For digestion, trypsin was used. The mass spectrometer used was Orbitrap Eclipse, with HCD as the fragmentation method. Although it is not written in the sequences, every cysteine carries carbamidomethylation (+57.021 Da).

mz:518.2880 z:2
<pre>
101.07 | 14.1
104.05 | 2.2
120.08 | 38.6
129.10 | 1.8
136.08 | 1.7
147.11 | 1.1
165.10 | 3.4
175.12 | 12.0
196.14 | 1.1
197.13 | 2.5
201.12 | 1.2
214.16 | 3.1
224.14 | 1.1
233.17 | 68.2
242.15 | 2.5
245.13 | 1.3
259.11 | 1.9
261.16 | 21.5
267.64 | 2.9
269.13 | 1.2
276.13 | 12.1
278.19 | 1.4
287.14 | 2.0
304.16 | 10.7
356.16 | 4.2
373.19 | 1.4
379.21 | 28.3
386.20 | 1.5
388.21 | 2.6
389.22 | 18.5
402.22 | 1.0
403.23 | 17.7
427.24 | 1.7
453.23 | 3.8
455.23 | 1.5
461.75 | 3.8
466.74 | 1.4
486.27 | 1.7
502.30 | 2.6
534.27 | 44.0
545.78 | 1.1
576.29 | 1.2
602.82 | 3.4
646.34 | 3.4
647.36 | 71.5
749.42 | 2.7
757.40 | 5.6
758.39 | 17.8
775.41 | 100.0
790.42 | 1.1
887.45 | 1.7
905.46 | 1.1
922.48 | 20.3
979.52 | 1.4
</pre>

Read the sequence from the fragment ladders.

Precursor neutral mass is 1034.561 Da (m/z 518.2880, charge state 2+).

We read the y series from the C-terminus, starting from water plus a proton (19.018):
y1 175.12: +156.10 = R
y2 304.16: +129.04 = E
y3 403.23: +99.07 = V
y4 534.27: +131.04 = M
y5 647.36: +113.09 = L/I
y6 775.41: +128.05 = Q
y7 922.48: +147.07 = F
Mass difference, last y ion to MH+: 113.09 = L/I

The b ladder begins at 1.007 (a proton) and is read from the N-terminus:
b2 261.16: +260.15 = a gap that could be F + L/I
b3 389.22: +128.06 = Q
b4 502.30: +113.08 = L/I

It matches LFQLMVER, which is 1034.558 Da by calculation. The masses do not tell L from I, so that choice is not read from the ladders.

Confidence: 99%
Annotation: Q immonium = 101.07, M immonium = 104.05, F immonium = 120.08, y1 = 175.12, internal QL-CO = 214.16, a2 = 233.17, internal QL = 242.15, internal LM = 245.13, b2 = 261.16, y4++ = 267.64, internal FQ = 276.13, y2-NH3 = 287.14, y2 = 304.16, internal QLM = 373.19, y6-H2O++ = 379.21, y3-NH3 = 386.20, y6++ = 388.21, b3 = 389.22, y3 = 403.23, y7-NH3++ = 453.23, y7++ = 461.75, b4 = 502.30, y4 = 534.27, y5 = 647.36, y6-H2O = 757.40, y6-NH3 = 758.39, y6 = 775.41, y7-NH3 = 905.46, y7 = 922.48